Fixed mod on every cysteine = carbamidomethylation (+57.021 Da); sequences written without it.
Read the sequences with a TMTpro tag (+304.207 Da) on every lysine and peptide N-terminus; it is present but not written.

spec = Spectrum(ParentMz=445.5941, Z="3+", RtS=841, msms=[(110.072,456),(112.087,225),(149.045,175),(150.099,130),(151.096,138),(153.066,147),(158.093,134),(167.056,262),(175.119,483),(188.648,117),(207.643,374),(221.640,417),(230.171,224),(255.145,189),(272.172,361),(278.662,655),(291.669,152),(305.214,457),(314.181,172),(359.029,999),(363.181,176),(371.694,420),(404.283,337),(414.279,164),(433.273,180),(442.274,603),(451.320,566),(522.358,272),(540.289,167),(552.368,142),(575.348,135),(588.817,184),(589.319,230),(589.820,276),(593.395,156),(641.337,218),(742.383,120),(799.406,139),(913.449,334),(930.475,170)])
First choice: HNADAAK
P(correct): 0.99
Modified residues: only the fixed ones; Calculated monoisotopic mass: 1333.7599 Da; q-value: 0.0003
Ion assignments: imm(H) (110.072), b1++ (221.640), b2++ (278.662), tag ion (305.214), b3++ (314.181), b4-NH3++ (363.181), b4++ (371.694), a1 (414.279), b1 (442.274), y1 (451.320), y2 (522.358), y3 (593.395), b4 (742.383)

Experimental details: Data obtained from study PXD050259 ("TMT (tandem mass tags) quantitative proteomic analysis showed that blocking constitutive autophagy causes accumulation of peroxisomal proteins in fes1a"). Source species: Arabidopsis thaliana. Recorded for this sample: material: seedlings; medium: MS solid medium. Proteins were digested with trypsin. Instrument: Q Exactive HF (fragmentation by HCD).